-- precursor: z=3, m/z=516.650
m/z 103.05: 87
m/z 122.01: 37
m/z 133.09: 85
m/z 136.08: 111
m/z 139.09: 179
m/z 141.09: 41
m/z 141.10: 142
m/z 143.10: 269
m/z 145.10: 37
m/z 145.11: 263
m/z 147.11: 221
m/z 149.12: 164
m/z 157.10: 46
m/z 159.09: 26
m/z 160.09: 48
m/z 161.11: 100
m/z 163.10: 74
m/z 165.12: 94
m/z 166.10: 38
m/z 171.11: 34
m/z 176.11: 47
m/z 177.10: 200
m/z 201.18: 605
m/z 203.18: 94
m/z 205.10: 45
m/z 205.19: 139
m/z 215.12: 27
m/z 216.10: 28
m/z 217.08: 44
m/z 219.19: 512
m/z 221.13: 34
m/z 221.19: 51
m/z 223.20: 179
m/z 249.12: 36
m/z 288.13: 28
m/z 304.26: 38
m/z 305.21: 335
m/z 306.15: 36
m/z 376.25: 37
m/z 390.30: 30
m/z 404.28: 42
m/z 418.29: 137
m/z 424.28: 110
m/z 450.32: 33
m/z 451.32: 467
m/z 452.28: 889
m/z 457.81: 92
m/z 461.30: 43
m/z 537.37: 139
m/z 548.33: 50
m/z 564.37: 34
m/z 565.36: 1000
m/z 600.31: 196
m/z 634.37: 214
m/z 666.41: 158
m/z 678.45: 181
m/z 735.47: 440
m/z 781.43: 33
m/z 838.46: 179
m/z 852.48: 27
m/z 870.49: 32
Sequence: (itraq8)-FLLGFTNK(itraq8)
Est. probability: 0.99
Chemical formula: C60[13C]14H118N16[15N]2O17 | Calculated monoisotopic mass: 1546.9333 Da | Explained intensity: 42% | Bonds covered: 6 of 7 | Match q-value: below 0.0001 | Source protein: Translocon-associated protein subunit alpha (A0A3Q1FVY1) | Protein positions: 110-117 | Protein's organism: Acanthochromis polyacanthus
Peaks accounted for:
- 305.21: whole tag
- 424.28: a1+
- 451.32: y1+
- 452.28: b1+
- 537.37: a2+
- 548.33: y2-NH3+
- 565.36: b2+
- 666.41: y3+
- 678.45: b3+
- 735.47: b4+
- 852.48: y5-H2O+
- 870.49: y5+

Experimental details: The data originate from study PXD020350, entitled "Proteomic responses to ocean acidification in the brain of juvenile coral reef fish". The sample analysed here came from Acanthochromis polyacanthus. Experimental condition: material: whole brain; time: juvenile, 5 weeks old; extract: protein, tryptic peptides, SCX fractionated; mixed channels: control and elevated CO2 (short-term, long-term, inter-generational) for sensitive and tolerant parental phenotypes. Digested with trypsin. Which instrument? Q Exactive HF.